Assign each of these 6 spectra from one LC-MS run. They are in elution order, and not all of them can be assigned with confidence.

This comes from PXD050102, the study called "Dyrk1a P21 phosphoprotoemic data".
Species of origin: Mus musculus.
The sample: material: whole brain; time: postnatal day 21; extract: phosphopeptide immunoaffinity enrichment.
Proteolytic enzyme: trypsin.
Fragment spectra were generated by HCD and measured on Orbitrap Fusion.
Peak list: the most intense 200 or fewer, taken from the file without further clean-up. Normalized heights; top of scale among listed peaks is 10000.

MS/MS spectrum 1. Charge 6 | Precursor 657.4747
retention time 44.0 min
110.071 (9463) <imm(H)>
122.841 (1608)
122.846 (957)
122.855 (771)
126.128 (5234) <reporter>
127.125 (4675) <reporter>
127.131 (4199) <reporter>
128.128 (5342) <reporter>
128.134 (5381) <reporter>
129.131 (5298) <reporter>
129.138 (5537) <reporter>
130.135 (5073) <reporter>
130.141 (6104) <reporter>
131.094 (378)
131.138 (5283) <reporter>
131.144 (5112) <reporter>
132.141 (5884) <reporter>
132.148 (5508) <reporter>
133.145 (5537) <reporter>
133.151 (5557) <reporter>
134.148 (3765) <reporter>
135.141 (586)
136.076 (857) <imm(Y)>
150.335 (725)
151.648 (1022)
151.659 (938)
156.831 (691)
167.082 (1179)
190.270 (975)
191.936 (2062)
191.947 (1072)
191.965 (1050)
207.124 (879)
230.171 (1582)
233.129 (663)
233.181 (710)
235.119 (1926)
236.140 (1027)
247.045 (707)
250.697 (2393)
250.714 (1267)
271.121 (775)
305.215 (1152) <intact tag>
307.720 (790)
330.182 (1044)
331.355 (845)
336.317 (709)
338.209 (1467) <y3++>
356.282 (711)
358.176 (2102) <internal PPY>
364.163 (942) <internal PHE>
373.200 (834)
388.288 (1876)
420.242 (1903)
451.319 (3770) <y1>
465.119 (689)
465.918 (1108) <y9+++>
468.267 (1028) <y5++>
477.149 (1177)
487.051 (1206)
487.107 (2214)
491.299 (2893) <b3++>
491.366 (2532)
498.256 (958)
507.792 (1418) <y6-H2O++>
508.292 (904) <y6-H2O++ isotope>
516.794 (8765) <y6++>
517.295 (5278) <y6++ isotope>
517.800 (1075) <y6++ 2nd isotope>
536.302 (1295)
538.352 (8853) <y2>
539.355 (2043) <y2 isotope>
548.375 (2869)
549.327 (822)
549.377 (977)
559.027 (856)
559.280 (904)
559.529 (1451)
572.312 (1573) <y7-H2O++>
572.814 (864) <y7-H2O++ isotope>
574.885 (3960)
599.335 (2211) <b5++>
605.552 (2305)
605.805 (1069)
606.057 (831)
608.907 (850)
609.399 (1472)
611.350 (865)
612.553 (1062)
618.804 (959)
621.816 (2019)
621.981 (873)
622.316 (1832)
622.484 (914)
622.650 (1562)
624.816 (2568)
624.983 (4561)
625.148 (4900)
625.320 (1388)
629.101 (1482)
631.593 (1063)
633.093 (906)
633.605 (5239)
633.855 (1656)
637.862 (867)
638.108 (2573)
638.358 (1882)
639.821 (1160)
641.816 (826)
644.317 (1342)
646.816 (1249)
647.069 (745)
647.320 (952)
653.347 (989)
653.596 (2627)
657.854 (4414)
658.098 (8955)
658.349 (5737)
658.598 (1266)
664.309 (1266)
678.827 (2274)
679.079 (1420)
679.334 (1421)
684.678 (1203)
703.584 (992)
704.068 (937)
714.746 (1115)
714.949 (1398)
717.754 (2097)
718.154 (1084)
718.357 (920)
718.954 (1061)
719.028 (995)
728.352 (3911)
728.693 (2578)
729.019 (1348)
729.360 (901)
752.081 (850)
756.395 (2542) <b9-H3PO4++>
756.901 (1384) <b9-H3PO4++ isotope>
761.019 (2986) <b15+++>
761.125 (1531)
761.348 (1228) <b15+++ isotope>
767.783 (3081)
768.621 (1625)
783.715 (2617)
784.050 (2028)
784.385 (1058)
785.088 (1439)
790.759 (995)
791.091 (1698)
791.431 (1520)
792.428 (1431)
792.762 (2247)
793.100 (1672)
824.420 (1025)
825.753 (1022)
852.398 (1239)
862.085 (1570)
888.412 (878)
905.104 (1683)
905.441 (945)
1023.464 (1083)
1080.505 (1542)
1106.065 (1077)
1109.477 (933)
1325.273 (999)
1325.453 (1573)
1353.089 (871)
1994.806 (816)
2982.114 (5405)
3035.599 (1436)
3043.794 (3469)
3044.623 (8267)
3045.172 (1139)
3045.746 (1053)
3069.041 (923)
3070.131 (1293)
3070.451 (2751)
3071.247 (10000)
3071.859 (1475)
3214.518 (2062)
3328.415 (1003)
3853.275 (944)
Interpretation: (tmtpro)-EK(tmtpro)DTDSTGS(ph)PDRDGMPS(ph)PHEPPYHSK(tmtpro) - 50%; or (tmtpro)-EK(tmtpro)DTDS(ph)TGSPDRDGMPS(ph)PHEPPYHSK(tmtpro) - 25%; or (tmtpro)-EK(tmtpro)DTDST(ph)GSPDRDGMPS(ph)PHEPPYHSK(tmtpro) - 5%; or (tmtpro)-EK(tmtpro)DTDS(ph)TGS(ph)PDRDGMPSPHEPPYHSK(tmtpro) - 5%
Too few site-determining ions to place the modification firmly.

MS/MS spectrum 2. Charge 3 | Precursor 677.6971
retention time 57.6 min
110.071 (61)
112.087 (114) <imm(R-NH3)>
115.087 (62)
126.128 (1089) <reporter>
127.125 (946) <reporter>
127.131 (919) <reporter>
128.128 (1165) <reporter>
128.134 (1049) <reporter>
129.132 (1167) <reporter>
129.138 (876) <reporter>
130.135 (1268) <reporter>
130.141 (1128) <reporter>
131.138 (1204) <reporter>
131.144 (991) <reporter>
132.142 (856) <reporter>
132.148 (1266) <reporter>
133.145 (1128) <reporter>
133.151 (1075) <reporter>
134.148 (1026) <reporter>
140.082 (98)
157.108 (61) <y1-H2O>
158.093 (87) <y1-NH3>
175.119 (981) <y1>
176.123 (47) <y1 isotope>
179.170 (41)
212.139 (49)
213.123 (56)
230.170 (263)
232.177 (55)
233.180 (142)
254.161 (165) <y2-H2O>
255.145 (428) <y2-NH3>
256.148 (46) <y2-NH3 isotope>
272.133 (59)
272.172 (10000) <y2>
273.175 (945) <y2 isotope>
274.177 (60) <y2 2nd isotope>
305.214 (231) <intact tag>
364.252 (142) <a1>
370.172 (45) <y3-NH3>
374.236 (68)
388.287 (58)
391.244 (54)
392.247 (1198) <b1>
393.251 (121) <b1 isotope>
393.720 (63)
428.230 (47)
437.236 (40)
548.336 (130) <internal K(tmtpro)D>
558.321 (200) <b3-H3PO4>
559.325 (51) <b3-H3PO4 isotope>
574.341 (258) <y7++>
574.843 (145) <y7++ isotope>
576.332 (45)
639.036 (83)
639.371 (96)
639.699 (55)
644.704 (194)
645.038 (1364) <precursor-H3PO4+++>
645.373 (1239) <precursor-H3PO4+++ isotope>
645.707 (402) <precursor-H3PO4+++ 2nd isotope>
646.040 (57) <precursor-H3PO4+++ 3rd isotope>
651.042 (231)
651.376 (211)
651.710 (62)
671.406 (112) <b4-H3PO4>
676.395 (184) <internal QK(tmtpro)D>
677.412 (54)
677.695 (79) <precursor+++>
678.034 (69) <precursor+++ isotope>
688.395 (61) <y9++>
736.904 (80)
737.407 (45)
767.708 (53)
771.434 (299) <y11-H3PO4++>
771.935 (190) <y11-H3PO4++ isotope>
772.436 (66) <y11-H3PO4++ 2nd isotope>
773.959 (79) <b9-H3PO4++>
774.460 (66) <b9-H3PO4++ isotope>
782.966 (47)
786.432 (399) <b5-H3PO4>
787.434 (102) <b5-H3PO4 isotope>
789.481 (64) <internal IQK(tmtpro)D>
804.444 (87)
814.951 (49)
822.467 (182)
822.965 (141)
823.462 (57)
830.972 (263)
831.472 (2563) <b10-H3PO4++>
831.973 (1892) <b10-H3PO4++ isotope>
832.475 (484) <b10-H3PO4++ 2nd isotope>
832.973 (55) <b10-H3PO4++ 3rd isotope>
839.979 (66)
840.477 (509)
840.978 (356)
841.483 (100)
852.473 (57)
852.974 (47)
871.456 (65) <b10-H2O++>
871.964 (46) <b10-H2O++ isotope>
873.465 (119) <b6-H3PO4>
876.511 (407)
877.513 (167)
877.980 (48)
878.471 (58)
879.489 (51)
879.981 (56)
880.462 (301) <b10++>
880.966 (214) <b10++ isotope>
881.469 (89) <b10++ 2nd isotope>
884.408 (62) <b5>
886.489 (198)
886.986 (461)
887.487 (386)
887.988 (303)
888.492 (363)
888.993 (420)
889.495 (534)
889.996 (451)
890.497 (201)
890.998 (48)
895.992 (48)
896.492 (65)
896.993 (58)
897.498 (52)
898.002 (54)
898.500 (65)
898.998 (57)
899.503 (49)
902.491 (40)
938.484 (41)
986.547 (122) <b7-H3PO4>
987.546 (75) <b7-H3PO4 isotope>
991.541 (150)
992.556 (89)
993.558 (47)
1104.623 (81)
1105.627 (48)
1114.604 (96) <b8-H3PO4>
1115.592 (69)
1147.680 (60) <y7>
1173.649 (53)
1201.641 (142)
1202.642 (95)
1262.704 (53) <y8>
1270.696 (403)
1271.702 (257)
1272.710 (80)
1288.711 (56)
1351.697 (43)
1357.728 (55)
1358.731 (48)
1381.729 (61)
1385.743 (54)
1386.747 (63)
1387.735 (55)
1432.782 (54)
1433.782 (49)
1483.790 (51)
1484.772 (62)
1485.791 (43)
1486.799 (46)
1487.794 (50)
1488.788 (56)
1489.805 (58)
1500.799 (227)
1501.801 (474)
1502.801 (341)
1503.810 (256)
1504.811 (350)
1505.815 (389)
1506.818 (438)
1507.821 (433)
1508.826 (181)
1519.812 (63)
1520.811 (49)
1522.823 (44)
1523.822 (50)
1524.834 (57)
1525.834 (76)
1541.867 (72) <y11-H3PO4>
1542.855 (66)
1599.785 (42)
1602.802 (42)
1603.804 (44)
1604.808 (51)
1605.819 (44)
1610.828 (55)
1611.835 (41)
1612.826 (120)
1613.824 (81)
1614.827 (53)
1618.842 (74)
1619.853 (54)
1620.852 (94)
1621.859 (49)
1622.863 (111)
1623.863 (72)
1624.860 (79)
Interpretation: (tmtpro)-SPS(ph)IDSIQK(tmtpro)DPR - 98%
PTMs: a TMTpro tag on the N-terminus, phosphorylation on S3 and a TMTpro tag on K9
Calculated monoisotopic mass: 2030.0695 Da
Explained intensity: 73%

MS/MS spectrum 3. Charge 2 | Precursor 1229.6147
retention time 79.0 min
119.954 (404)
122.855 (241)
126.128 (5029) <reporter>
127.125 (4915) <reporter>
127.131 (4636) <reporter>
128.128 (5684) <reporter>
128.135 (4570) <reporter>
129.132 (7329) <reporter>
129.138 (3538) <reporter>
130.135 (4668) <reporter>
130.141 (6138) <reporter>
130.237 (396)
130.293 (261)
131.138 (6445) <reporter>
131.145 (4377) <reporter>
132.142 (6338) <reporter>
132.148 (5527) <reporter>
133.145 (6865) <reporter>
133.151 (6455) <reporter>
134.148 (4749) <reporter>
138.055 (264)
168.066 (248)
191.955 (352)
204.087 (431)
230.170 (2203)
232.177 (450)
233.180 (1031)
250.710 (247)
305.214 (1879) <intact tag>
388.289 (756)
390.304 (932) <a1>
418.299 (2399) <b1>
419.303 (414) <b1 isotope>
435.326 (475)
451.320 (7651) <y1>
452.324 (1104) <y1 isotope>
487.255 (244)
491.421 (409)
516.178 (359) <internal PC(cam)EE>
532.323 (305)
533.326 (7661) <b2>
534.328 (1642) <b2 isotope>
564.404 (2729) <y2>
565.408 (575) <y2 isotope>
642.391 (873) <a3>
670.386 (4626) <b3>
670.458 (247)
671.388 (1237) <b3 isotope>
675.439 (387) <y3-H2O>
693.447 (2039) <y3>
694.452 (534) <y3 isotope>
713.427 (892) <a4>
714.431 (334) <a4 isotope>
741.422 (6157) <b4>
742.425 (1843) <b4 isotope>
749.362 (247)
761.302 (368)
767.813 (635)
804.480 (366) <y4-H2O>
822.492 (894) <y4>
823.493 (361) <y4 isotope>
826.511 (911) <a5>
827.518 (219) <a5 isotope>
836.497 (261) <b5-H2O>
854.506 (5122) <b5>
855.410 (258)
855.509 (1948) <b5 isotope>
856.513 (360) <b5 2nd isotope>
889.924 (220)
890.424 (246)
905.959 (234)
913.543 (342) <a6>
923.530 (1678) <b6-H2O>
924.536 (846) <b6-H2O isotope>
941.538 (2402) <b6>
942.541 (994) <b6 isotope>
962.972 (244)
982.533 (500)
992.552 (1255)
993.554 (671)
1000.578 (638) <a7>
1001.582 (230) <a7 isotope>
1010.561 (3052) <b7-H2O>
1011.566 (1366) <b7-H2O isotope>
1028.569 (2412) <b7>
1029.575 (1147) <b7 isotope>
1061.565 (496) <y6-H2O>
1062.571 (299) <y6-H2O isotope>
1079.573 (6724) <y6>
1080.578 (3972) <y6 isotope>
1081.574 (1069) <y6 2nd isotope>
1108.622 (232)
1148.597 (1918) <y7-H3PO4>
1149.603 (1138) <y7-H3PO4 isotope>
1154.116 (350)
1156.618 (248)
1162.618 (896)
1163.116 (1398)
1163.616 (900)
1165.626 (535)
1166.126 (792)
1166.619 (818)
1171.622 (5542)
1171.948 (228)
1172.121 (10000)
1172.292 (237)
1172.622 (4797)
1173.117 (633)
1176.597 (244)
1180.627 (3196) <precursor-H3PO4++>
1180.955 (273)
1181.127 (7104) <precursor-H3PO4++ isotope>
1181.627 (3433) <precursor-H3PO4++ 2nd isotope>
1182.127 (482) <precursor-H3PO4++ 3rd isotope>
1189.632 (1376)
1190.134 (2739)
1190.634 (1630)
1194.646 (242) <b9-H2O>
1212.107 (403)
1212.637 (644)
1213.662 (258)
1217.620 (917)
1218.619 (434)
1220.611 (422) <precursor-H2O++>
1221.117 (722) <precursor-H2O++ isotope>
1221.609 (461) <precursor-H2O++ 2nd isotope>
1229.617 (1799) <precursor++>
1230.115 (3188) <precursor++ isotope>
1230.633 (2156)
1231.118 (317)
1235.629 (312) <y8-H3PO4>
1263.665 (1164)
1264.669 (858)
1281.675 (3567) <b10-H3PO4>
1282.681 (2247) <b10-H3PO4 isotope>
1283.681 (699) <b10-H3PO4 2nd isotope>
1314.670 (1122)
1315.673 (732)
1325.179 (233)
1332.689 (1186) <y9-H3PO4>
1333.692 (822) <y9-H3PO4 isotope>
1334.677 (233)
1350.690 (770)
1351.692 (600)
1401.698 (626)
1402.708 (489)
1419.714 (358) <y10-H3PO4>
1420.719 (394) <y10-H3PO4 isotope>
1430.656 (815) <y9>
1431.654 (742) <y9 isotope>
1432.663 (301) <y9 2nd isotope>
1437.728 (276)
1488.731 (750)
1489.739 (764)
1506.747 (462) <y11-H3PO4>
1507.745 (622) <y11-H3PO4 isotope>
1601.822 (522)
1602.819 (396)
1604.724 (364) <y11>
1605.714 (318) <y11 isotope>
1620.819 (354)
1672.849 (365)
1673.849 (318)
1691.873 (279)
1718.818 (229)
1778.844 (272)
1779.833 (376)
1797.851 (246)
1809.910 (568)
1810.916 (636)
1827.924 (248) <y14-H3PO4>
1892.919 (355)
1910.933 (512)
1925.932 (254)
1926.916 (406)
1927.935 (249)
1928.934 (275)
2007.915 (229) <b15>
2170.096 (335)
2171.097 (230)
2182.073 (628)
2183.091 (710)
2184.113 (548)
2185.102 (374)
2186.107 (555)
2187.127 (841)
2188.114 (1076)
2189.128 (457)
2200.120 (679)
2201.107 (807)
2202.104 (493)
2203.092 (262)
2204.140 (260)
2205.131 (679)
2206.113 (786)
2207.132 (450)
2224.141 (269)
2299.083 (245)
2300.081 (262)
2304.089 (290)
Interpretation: (tmtpro)-LDHALSSPSS(ph)PC(cam)EEIK(tmtpro) - 99%
PTMs: a TMTpro tag on the N-terminus, phosphorylation on S10, carbamidomethylation on C12 and a TMTpro tag on K16
Calculated monoisotopic mass: 2457.2108 Da
Explained intensity: 73%

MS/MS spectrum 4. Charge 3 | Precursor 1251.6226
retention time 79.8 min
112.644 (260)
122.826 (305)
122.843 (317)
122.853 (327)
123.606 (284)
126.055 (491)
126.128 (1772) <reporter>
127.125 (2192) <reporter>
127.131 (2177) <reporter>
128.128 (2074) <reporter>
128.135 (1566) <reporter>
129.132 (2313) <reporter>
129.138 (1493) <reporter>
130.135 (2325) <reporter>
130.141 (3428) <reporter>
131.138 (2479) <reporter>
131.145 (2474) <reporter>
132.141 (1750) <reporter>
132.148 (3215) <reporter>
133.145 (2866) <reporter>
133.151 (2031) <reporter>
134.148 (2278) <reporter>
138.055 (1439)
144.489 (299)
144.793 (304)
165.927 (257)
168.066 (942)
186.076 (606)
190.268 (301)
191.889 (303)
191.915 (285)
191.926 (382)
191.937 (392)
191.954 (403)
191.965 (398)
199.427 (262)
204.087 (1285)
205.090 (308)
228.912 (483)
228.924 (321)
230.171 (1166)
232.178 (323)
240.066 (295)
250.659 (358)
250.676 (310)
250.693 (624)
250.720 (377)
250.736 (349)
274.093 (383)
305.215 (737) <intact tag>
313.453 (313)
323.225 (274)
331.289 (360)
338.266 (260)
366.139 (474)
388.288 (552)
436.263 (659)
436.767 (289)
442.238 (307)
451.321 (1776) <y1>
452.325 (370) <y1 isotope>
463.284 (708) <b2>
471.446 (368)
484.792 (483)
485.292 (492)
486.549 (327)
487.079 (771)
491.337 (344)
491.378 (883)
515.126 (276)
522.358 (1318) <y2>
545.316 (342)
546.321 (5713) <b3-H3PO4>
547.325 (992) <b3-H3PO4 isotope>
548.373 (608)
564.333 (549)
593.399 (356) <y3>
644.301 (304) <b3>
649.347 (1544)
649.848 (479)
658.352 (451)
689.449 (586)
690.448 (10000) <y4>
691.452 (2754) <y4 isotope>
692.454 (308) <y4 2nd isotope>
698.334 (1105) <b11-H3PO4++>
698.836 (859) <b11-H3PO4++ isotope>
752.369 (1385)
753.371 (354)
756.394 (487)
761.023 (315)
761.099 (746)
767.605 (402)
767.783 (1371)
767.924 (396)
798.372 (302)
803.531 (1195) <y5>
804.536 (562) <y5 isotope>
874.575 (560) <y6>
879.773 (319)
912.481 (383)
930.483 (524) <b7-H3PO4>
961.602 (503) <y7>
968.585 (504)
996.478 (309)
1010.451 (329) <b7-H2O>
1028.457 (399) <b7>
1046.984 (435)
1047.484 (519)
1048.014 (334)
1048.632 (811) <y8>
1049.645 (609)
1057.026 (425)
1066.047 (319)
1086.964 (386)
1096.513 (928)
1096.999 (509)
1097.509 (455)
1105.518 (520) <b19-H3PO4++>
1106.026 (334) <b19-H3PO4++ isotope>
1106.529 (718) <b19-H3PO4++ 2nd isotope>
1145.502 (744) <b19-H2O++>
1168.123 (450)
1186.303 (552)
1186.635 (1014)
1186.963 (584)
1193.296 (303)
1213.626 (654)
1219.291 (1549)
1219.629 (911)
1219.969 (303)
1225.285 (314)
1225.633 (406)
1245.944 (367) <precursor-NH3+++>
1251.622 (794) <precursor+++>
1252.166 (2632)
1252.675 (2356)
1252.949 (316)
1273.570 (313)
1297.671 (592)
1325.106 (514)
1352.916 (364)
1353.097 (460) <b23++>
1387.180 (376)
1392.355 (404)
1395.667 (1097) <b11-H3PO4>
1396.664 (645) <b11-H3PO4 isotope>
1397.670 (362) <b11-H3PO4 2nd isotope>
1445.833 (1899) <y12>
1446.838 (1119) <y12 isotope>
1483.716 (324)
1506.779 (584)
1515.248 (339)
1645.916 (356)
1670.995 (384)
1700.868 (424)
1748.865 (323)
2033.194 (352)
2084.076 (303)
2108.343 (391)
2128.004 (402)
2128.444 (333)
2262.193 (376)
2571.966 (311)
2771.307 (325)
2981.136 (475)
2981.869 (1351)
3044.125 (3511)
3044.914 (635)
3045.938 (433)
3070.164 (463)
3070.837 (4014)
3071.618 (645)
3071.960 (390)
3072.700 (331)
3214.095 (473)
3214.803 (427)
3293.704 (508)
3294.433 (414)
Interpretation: (tmtpro)-SAT(ph)PATDGRAT(ph)PATEESTVPATQSSALPAAK(tmtpro) - 35%; or (tmtpro)-SATPAT(ph)DGRAT(ph)PATEESTVPATQSSALPAAK(tmtpro) - 15%; or (tmtpro)-SAT(ph)PATDGRATPATEES(ph)TVPATQSSALPAAK(tmtpro) - 15%; or (tmtpro)-SATPAT(ph)DGRATPATEES(ph)TVPATQSSALPAAK(tmtpro) - 5%
Too few site-determining ions to place the modification firmly.

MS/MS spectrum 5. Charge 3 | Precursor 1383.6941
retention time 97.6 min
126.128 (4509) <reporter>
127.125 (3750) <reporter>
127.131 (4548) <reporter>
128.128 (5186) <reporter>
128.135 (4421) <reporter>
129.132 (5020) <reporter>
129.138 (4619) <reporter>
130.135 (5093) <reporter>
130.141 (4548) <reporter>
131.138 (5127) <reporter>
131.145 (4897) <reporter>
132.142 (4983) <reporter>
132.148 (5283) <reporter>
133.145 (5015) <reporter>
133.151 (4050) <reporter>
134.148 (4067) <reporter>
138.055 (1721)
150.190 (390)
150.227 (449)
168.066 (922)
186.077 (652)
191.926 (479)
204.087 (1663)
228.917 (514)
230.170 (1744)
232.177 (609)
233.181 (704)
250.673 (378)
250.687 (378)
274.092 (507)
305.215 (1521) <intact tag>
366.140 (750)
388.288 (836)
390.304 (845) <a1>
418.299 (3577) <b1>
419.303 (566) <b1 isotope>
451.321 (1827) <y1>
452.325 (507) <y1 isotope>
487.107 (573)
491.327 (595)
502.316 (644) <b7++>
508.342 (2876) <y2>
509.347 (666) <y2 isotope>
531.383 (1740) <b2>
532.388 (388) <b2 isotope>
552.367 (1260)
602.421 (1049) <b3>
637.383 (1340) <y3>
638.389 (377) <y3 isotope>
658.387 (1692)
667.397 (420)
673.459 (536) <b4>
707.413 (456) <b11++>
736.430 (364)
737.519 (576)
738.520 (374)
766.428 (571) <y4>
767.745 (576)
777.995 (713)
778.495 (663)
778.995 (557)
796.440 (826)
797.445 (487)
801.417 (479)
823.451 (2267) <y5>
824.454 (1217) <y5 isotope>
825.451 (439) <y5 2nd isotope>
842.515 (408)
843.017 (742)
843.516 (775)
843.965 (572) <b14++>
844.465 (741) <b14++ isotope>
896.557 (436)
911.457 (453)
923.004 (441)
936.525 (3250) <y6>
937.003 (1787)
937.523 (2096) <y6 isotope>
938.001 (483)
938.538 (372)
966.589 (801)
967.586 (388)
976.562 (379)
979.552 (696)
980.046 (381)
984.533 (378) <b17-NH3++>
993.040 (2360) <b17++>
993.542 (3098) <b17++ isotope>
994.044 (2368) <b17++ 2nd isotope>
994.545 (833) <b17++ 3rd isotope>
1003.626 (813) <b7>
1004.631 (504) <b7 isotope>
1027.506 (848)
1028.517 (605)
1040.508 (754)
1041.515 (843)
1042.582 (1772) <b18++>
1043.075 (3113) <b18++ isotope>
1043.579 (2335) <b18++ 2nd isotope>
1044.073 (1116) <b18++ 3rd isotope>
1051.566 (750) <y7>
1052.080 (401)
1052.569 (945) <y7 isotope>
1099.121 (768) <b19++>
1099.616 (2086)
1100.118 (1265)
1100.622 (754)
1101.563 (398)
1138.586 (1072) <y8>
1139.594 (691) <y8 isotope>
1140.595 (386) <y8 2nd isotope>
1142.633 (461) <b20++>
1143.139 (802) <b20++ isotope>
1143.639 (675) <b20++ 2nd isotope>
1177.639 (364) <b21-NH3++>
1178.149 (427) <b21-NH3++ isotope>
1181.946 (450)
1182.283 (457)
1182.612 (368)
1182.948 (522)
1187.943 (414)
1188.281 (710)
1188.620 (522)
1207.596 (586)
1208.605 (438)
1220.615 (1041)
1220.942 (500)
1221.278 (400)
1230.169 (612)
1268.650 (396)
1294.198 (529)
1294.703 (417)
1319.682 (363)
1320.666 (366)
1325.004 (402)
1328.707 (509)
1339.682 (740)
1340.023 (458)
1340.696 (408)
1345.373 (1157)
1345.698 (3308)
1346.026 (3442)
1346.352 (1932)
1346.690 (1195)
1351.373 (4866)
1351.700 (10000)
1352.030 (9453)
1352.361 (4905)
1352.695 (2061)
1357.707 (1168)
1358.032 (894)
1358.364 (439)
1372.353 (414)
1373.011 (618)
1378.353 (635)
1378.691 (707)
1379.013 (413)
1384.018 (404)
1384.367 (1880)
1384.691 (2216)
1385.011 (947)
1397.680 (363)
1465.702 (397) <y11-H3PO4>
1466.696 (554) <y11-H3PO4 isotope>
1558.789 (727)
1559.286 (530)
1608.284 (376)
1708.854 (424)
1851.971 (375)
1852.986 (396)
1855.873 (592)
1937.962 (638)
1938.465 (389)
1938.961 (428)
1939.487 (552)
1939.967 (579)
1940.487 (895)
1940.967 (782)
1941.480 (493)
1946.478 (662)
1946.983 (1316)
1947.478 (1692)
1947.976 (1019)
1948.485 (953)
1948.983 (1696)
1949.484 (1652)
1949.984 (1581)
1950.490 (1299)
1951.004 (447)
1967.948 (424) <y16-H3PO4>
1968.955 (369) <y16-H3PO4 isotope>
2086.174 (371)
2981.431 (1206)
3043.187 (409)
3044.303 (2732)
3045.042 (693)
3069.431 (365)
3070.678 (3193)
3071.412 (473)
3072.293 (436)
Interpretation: (tmtpro)-LIAASSRPNQAGSEGQLVLSSSQS(ph)EESDLGEEGK(tmtpro) - 55%; or (tmtpro)-LIAASSRPNQAGSEGQLVLSS(ph)SQSEESDLGEEGK(tmtpro) - 15%; or (tmtpro)-LIAASSRPNQAGSEGQLVLSSS(ph)QSEESDLGEEGK(tmtpro) - 15%; or (tmtpro)-LIAASSRPNQAGSEGQLVLSSSQSEES(ph)DLGEEGK(tmtpro) - 10%
Too few site-determining ions to place the modification firmly.

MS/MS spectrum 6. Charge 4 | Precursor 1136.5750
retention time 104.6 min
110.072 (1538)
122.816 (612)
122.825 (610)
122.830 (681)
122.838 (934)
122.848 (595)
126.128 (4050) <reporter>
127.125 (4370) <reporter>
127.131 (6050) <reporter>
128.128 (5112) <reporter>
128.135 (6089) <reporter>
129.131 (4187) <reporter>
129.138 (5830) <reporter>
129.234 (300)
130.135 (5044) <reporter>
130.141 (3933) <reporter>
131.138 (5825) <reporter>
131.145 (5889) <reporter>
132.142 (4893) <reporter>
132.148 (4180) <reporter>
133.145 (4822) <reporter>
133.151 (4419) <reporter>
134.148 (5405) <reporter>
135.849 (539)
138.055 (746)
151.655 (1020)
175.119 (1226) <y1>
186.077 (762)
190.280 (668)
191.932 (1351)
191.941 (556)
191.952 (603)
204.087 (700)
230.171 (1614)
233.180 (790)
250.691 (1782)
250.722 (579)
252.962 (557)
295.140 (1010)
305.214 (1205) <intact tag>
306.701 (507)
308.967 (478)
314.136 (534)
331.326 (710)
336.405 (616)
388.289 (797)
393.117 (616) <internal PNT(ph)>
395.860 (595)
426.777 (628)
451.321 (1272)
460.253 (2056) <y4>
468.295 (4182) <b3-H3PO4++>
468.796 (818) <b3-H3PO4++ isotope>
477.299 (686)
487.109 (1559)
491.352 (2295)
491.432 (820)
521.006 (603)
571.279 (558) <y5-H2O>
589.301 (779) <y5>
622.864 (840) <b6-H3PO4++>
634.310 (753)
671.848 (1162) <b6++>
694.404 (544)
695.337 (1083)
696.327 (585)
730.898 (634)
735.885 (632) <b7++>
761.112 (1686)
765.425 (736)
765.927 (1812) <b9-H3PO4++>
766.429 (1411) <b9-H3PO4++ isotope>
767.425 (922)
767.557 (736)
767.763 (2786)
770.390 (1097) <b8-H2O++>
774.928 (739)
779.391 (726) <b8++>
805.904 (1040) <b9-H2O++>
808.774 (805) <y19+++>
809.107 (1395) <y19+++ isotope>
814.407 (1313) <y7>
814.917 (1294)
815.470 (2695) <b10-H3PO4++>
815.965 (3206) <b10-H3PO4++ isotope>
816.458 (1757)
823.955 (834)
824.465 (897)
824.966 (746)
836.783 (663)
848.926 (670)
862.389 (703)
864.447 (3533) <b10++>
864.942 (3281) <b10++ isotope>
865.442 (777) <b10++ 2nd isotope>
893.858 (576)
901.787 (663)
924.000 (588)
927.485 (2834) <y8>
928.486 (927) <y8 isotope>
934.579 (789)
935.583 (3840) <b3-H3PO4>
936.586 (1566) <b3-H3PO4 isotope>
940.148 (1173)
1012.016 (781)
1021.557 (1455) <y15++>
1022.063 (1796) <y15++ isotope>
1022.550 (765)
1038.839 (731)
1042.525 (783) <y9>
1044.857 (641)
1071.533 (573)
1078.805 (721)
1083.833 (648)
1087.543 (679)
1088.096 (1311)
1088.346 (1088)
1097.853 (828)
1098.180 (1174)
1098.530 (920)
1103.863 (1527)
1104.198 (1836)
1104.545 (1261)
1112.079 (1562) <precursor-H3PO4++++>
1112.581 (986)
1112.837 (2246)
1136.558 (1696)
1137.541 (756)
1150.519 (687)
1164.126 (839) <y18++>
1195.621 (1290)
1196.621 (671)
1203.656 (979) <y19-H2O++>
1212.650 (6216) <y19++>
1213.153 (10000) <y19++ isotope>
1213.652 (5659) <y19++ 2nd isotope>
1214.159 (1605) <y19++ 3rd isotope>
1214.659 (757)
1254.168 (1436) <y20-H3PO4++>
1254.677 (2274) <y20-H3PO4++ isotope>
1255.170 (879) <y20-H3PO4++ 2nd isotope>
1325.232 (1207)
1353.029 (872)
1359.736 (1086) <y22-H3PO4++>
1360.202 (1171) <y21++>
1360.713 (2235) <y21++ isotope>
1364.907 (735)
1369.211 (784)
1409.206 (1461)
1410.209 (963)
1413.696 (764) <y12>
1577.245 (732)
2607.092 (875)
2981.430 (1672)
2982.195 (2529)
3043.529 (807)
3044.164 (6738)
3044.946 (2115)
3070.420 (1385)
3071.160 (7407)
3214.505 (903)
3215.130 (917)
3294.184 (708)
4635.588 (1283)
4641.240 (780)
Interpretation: (tmtpro)-EK(tmtpro)S(ph)PPDQSAVPNT(ph)PPSTPVK(tmtpro)LEEDLPQEPTSR - 95%
PTMs: a TMTpro tag on the N-terminus, a TMTpro tag on K2, phosphorylation on S3, phosphorylation on T13 and a TMTpro tag on K20
Calculated monoisotopic mass: 4542.2754 Da
Explained intensity: 60%